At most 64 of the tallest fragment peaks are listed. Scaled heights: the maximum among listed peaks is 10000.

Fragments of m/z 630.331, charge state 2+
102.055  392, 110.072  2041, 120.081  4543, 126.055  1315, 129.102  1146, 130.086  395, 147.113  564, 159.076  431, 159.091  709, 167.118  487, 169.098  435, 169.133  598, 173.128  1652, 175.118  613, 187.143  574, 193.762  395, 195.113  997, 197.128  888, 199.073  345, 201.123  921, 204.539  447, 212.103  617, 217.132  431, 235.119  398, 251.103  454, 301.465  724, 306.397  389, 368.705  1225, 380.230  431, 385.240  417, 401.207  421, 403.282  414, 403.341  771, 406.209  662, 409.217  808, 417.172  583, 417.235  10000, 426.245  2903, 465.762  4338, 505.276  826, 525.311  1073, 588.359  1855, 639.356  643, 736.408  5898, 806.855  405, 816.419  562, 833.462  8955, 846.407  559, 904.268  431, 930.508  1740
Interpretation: [-17.0265]-QAFPPPNVPGPR
Assignment confidence: confident, 99%
Elemental formula: C59H86N16O15; Monoisotopic mass: 1258.6459 Da; Matched intensity: 69%; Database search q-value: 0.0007; Measured neutral mass: 1258.647 Da; Stretches of unproven order: Q1-F3, P9-P11
Explained peaks:
102.055  392 (n/a), 110.072  2041 (n/a), 120.081  4543 (Imm-F), 126.055  1315 (n/a), 129.102  1146 (n/a), 130.086  395 (n/a), 147.113  564 (n/a), 159.076  431 (n/a), 159.091  709 (n/a), 167.118  487 (int PP-CO), 169.098  435 (n/a), 169.133  598 (int VP-CO), 173.128  1652 (n/a), 175.118  613 (y_1), 187.143  574 (n/a), 193.762  395 (n/a), 195.113  997 (int PP), 197.128  888 (int VP), 199.073  345 (n/a), 201.123  921 (n/a), 204.539  447 (n/a), 212.103  617 (int PN), 217.132  431 (n/a), 235.119  398 (n/a), 251.103  454 (n/a), 301.465  724 (n/a), 306.397  389 (n/a), 368.705  1225 (y_7^2), 380.230  431 (n/a), 385.240  417 (n/a), 401.207  421 (n/a), 403.282  414 (n/a), 403.341  771 (n/a), 406.209  662 (int PPPN), 409.217  808 (y_4-NH3), 417.172  583 (n/a), 417.235  10000 (y_8^2), 426.245  2903 (y_4), 465.762  4338 (y_9^2), 505.276  826 (int PPPNV), 525.311  1073 (y_5), 588.359  1855 (n/a), 639.356  643 (y_6), 736.408  5898 (y_7), 806.855  405 (n/a), 816.419  562 (n/a), 833.462  8955 (y_8), 846.407  559 (n/a), 904.268  431 (n/a), 930.508  1740 (y_9)

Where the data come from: Sampled organism(s): Sus scrofa domesticus. Peptides were generated by digestion with trypsin. Precursors were fragmented using HCD; instrument: Q Exactive HF.